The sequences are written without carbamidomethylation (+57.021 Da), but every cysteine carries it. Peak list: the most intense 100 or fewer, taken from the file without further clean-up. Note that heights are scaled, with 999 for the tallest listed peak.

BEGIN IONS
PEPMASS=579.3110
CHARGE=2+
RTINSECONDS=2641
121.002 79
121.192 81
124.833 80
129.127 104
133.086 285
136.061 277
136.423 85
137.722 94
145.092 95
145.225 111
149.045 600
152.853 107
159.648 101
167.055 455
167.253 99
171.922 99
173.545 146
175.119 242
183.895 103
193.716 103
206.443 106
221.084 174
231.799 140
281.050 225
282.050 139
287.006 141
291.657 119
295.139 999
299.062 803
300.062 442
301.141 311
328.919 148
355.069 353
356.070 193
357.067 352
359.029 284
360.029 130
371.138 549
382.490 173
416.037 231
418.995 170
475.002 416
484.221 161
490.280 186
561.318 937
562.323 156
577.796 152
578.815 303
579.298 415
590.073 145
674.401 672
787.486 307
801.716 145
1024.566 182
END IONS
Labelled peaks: 175.119 y1; 371.138 b4; 484.221 b5; 490.280 y4; 561.318 y5; 562.323 y5 isotope; 674.401 y6; 787.486 y7
Proposed sequence: [-17.0265]-QAGMLIAAMIR, firm, 99%
Mods: cyclisation to pyroglutamate on the N-terminus; Elemental formula: C50H88N14O13S2; Calculated mass: 1156.6097 Da; Share of listed intensity explained: 23%; Cleavages seen: 5 of 10; Order taken from the database: Q1-M4, A8-I10

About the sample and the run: Proteolysis: trypsin. MS/MS acquired on Orbitrap Fusion.